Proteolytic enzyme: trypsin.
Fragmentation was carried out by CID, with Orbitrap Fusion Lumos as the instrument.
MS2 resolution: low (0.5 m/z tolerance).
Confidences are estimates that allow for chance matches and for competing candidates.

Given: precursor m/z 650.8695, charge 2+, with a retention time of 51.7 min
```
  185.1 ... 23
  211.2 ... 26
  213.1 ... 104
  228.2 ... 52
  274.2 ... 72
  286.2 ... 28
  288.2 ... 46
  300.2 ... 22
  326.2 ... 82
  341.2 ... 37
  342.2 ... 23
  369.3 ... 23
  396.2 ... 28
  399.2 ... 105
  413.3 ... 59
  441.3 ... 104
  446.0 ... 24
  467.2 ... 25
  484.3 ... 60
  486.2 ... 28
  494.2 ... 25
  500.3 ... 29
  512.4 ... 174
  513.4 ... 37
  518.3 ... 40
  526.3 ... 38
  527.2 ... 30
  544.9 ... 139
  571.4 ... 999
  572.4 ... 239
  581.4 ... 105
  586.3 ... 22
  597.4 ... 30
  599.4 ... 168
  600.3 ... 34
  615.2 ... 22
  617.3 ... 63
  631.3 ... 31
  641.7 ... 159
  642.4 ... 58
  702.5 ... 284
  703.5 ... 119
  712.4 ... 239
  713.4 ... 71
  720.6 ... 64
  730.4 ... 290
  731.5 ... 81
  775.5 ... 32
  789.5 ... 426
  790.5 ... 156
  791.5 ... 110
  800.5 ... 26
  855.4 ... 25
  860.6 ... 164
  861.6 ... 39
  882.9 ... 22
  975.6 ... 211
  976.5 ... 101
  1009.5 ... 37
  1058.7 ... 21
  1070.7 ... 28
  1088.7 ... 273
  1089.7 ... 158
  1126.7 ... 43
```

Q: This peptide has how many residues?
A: 12 residues long.

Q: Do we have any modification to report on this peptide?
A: Modifications to report: none.

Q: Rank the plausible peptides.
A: VIIDASMPTVVR 99%

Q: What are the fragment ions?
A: 274.2 y2 +VR, 571.4 y5 +PTV, 702.5 y6 +M, 789.5 y7 +S, 860.6 y8 +A, 975.6 y9 +D, 1088.7 y10 +I, 544.9 y10(2+), 213.1 b2 +VI, 326.2 b3 +I, 441.3 b4 +D, 512.4 b5 +A, 599.4 b6 +S, 730.4 b7 +M, 1126.7 b11, 1070.7 y10-H2O, 581.4 b6-H2O, 712.4 b7-H2O, 1009.5 b10-H2O, 185.1 a2, 413.3 a4, 484.3 a5, 513.4 b5 M+1, 572.4 y5 M+1, 600.3 b6 M+1, 703.5 y6 M+1, 713.4 b7-H2O M+1, 731.5 b7 M+1, 790.5 y7 M+1, 861.6 y8 M+1, 976.5 y9 M+1, 1089.7 y10 M+1

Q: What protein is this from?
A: Isocitrate dehydrogenase [NADP] (H641_08677, U1EUH2), residues 344 to 355.

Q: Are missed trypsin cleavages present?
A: Missed cleavages: none.

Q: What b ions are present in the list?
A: b2, b3, b4, b5, b6, b7 and b11.

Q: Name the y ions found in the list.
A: y2, y5, y6, y7, y8, y9 and y10.